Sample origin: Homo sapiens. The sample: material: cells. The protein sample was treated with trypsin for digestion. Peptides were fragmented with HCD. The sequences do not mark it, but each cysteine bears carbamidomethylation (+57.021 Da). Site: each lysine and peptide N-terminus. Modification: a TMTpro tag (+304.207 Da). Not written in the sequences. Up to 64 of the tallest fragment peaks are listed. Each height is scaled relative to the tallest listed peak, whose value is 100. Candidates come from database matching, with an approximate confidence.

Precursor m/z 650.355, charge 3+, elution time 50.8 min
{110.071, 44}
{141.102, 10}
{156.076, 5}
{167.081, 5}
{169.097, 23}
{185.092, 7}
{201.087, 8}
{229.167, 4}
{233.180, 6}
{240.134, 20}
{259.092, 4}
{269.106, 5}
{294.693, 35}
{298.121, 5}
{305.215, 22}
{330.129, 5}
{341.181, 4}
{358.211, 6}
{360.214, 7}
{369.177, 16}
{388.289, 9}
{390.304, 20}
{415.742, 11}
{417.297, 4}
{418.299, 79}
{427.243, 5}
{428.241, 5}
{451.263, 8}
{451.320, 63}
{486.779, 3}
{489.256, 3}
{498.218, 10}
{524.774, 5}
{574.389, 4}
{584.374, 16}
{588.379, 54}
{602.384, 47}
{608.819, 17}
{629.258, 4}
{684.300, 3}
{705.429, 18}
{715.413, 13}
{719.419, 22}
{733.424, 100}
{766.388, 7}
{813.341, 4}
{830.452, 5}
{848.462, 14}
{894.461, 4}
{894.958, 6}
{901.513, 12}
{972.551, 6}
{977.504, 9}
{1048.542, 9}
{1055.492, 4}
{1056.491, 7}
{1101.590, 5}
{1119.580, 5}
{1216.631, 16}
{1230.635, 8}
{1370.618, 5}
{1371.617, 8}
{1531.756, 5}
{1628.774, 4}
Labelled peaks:
mz,ion
451.320,y1
588.379,y2
294.693,y2^2
719.419,y3
360.214,y3^2
848.462,y4
977.504,y5
489.256,y5^2
1048.542,y6
524.774,y6^2
1119.580,y7
1216.631,y8
608.819,y8^2
1531.756,y11
766.388,y11^2
418.299,b1
602.384,b3
733.424,b4
901.513,b6
972.551,b7
1101.590,b8
1230.635,b9
830.452,y4-H2O
584.374,b3-H2O
715.413,b4-H2O
390.304,a1
574.389,a3
705.429,a4
141.102,internal PA-CO
167.081,internal PS-H2O
169.097,internal PA
185.092,internal PS
201.087,internal AE
240.134,internal PAA
259.092,internal EE
269.106,internal MH
330.129,internal AEE
369.177,internal PAAE
498.218,internal PAAEE
629.258,internal PAAEEM
110.071,H immonium
305.215,cleaved tag
Best hit: LPSMPAAEEMHK (99%)
Modified residues: only the fixed ones
Calculated mass: 1948.0407 Da
Matched intensity: 87%
Bonds covered: 10 of 11
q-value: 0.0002
Taxon: Homo sapiens
Measured neutral mass: 1948.043 Da